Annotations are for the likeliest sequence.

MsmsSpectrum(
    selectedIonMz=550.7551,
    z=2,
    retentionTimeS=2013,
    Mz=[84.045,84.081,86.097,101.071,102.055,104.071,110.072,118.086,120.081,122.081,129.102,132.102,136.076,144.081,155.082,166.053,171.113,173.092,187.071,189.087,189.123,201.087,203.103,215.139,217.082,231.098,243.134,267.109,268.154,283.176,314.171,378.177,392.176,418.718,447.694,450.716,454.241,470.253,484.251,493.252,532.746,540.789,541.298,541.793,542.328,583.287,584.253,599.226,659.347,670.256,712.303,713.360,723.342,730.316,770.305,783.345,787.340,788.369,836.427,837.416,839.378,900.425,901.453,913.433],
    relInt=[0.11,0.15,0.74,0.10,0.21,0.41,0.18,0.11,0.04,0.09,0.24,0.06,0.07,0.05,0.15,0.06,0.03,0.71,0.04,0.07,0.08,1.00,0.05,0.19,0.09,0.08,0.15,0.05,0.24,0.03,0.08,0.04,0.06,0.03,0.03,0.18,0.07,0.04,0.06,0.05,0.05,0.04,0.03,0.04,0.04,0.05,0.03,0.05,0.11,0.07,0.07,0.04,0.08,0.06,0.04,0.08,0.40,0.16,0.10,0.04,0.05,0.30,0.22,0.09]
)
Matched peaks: y1 = 118.086, y2 = 189.123, y4 = 454.241, y5 = 583.287, y6 = 730.316, y7 = 787.340, y8 = 900.425, y8++ = 450.716, b2 = 201.087, b3 = 314.171, y2-H2O = 171.113, y6-H2O = 712.303, y7-CH4SO = 723.342, y8-CH4SO = 836.427, y8-CH4SO++ = 418.718, b8-H2O++ = 447.694, a2 = 173.092, int. EL-CO = 215.139, int. EL = 243.134, int. EH = 267.109, Imm-E-H2O = 84.045, Imm-L/I = 86.097, Imm-Q = 101.071, Imm-E = 102.055, Imm-H = 110.072
Possible sequences:
* AELGM[Oxidation]EHQAV	99%
Modified residues: oxidation on M5
Elemental formula: C45H73N13O17S
Monoisotopic mass: 1099.4968 Da
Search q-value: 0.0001
Taxon: Homo sapiens
Precursor neutral mass: 1099.496 Da

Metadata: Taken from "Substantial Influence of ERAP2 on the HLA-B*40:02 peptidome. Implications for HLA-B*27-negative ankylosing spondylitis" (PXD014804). The sample is from Homo sapiens. Sample conditions: strain: HMy2.C1R transfected with HLA-B*40:02; material: B lymphoblastoid cells; extract: HLA class I-bound peptides (W6/32 immunoaffinity, acid elution). There was no protease digestion in this experiment. The mass spectrometer used was Q Exactive, with HCD as the fragmentation method.